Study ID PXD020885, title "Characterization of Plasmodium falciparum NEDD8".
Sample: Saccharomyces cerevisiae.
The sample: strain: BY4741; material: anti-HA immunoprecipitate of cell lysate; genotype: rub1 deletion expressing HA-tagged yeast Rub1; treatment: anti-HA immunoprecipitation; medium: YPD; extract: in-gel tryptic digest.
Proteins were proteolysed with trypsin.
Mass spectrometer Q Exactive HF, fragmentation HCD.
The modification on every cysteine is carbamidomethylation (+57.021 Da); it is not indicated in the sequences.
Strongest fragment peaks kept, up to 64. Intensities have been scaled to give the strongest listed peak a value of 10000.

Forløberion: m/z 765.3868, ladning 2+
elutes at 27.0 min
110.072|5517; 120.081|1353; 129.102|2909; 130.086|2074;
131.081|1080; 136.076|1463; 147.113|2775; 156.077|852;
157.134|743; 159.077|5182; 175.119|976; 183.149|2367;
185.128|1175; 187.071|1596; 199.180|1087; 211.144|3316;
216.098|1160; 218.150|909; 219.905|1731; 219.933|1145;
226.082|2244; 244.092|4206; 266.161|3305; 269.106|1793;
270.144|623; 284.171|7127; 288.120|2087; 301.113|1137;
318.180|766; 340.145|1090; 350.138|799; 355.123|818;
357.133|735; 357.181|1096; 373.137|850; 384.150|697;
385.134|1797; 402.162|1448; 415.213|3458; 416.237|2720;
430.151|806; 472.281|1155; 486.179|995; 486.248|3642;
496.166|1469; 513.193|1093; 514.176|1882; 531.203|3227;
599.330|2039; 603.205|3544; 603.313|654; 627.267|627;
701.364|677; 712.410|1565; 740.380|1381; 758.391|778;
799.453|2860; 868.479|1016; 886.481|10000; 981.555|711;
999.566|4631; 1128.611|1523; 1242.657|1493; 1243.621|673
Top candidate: TGENEISSLLAMHK
Reliability: 99%
Close rivals: none in contention
Mods: none | Theoretical neutral mass: 1528.7555 Da | Error: +2.3 ppm | Matched intensity: 73% | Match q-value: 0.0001 | Organism: Saccharomyces cerevisiae
Peak assignments:
110.072 immonium H
129.102 y1-18
130.086 y1-17
131.081 a2
147.113 y1
157.134 internal LA-28
159.077 b2
185.128 internal LA
187.071 internal GE
216.098 internal EN-28
226.082 internal EN-18
244.092 internal EN
266.161 y2-18
269.106 internal MH
284.171 y2
288.120 b3
301.113 internal GEN
340.145 internal AMH
355.123 internal ENE-18
373.137 internal ENE
384.150 b4-18
385.134 b4-17
402.162 b4
415.213 y3
486.248 y4
513.193 b5-18
514.176 b5-17
531.203 b5
599.330 y5
627.267 b6-17
712.410 y6
799.453 y7
868.479 y8-18
886.481 y8
981.555 y9-18
999.566 y9
1128.611 y10
1242.657 y11